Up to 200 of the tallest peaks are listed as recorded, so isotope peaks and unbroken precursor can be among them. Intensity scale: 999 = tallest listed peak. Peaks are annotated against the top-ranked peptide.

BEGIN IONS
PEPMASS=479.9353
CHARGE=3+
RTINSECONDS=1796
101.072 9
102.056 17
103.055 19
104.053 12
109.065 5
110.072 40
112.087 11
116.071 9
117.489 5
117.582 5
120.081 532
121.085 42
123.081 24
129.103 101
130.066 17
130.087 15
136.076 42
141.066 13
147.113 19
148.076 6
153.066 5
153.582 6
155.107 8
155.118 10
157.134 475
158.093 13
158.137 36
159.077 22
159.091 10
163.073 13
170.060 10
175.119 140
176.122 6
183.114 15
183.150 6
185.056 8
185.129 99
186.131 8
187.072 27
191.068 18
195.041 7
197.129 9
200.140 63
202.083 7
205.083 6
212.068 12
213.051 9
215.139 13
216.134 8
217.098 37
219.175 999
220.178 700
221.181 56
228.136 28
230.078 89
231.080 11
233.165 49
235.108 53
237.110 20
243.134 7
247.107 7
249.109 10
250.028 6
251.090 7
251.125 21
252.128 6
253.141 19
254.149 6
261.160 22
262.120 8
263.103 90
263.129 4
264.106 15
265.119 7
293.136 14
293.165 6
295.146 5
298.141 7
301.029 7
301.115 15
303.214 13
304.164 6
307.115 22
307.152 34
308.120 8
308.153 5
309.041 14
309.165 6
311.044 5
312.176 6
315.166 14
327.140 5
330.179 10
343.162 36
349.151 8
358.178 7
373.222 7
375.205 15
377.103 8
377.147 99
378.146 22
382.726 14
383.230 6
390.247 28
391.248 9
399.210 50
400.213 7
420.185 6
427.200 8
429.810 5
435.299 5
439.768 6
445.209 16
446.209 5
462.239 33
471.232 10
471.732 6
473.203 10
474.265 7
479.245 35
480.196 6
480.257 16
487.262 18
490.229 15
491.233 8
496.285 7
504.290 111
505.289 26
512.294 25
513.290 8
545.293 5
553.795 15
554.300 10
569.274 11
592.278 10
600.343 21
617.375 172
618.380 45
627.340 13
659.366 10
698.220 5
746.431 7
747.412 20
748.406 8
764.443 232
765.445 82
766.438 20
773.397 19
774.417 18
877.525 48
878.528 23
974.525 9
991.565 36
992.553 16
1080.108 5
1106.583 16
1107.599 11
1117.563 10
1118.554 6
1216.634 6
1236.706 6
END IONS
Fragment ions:
- 175.12: y1 +R
- 303.21: y2 +K
- 390.25: y3 +S
- 504.29: y4 +N
- 617.38: y5 +L
- 764.44: y6 +F
- 382.73: y6^2+
- 877.53: y7 +L
- 991.57: y8 +N
- 496.29: y8^2+
- 627.34: y10^2+ +FD
- 185.13: b2 +AL
- 158.09: y1-NH3
- 373.22: y3-NH3
- 487.26: y4-NH3
- 600.34: y5-NH3
- 746.43: y6-H2O
- 747.41: y6-NH3
- 545.29: y9-NH3^2+
- 1117.56: b10-H2O
- 157.13: a2
- 200.14: int NL-CO
- 202.08: int NS
- 216.13: int SK
- 228.14: int NL
- 230.08: int DN
- 233.17: int LF-CO
- 235.11: int FD-CO
- 261.16: int LF
- 263.10: int FD
- 315.17: int LNS
- 330.18: int NSK
- 343.16: int DNL
- 375.21: int NLF
- 377.15: int FDN
- 462.24: int FLNS
- 490.23: int LFDN
- 112.09: immonium R-NH3
- 120.08: immonium F
- 121.09: immonium F 13C
- 158.14: a2 13C
- 176.12: y1 13C
- 186.13: b2 13C
- 231.08: int DN 13C
- 264.11: int FD 13C
- 383.23: y6^2+ 13C
- 391.25: y3 13C
- 491.23: int LFDN 13C
- 505.29: y4 13C
- 618.38: y5 13C
- 765.45: y6 13C
- 878.53: y7 13C
Ranking: {"ALFDNLFLNSKR": "near certain"}
Mods: none; Precursor mass error: +4.5 ppm; Share of listed intensity explained: 49%; Cleavages seen: 9 of 11; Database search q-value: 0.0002; Protein: DNA-directed RNA polymerase subunit beta (rpoB, A0A0K2GAJ6); Residues: 390-401; Precursor neutral mass: 1436.784 Da

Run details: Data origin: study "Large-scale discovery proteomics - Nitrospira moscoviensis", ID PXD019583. The specimen is from Nitrospira moscoviensis. The sample: strain: M-1; genome: NZ_CP011801.1; material: cells; medium: NOB mineral salts medium with nitrite; setting: membrane bioreactor, steady state; extract: membrane protein fraction (DDM solubilised). Protein cleavage by trypsin. Measured on Q Exactive.